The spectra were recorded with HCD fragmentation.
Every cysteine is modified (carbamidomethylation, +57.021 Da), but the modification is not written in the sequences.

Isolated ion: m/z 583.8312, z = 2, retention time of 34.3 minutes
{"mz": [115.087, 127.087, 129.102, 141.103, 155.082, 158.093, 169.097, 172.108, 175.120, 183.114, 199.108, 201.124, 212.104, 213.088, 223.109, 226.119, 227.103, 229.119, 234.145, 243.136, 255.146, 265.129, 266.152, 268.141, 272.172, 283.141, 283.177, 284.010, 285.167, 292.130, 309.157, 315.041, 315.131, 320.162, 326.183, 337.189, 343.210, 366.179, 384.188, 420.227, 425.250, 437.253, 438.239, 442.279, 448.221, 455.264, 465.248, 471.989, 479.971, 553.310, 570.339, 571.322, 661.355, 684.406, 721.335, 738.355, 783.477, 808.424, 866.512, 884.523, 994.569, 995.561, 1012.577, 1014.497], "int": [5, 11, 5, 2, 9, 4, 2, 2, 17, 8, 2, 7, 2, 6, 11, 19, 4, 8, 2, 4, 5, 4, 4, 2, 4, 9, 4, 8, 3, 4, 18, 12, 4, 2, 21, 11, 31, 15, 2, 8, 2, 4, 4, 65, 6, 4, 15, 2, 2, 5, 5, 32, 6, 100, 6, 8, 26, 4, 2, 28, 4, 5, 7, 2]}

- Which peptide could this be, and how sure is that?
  {"GPQTVLEVPAR": "99%"}

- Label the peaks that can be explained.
    175.120 y(1)
  343.210 y(3)
  442.279 y(4)
  571.322 y(5)
  684.406 y(6)
  783.477 y(7)
  884.523 y(8)
  1012.577 y(9)
  155.082 b(2)
  283.141 b(3)
  384.188 b(4)
  158.093 y(1)-NH3
  326.183 y(3)-NH3
  425.250 y(4)-NH3
  553.310 y(5)-H2O
  866.512 y(8)-H2O
  994.569 y(9)-H2O
  995.561 y(9)-NH3
  265.129 b(3)-H2O
  366.179 b(4)-H2O
  465.248 b(5)-H2O
  127.087 a(2)
  255.146 a(3)
  141.103 int(PA-CO)
  169.097 int(PA)
  183.114 int(TV-H2O)
  201.124 int(TV)
  226.119 int(PQ)
  229.119 int(EV)
  243.136 int(LE)

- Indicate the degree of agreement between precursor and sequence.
  Calculation gives m/z 583.8300, hence an error of +2.0 ppm.

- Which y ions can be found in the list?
  y1, y3, y4, y5, y6, y7, y8 and y9.